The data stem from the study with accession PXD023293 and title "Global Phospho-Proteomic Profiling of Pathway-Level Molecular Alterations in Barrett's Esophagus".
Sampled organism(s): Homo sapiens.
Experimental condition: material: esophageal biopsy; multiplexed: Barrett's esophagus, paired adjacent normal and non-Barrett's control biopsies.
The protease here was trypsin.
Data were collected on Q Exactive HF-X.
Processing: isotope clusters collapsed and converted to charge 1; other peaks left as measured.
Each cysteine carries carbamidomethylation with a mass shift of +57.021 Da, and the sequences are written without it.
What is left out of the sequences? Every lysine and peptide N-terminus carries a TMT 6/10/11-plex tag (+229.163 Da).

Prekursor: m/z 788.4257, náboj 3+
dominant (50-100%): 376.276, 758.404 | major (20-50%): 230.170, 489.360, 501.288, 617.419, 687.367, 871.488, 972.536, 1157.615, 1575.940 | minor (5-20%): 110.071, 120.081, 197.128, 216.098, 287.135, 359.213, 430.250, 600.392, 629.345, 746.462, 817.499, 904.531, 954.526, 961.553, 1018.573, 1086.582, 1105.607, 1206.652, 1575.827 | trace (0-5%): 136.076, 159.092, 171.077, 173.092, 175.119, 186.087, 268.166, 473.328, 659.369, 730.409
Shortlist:
1. EAAWAITNATSGGSAEQIK [99%]
Chemical formula: C97[13C]8H169N25[15N]2O34
Calculated mass: 2362.2534 Da
Explained intensity: 87%
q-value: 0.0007
Source protein: Importin subunit alpha-5 (KPNA1, P52294)
Position in protein: 399-417
Organism: Homo sapiens
Measured neutral mass: 2362.255 Da
Order not shown by the fragments: none
Fragment annotation: 376.276 y1 +K, 489.360 y2 +I, 617.419 y3 +Q, 746.462 y4 +E, 817.499 y5 +A, 904.531 y6 +S, 961.553 y7 +G, 1018.573 y8 +G, 1105.607 y9 +S, 1206.652 y10 +T, 359.213 b1 +E, 430.250 b2 +A, 501.288 b3 +A, 687.367 b4 +W, 758.404 b5 +A, 871.488 b6 +I, 972.536 b7 +T, 1086.582 b8 +N, 1157.615 b9 +A, 600.392 y3-NH3, 954.526 b7-H2O, 659.369 a4, 730.409 a5, 173.092 internal-AT, 186.087 internal-NA, 216.098 internal-TN, 287.135 internal-TNA, 159.092 imm(W), 230.170 tag ion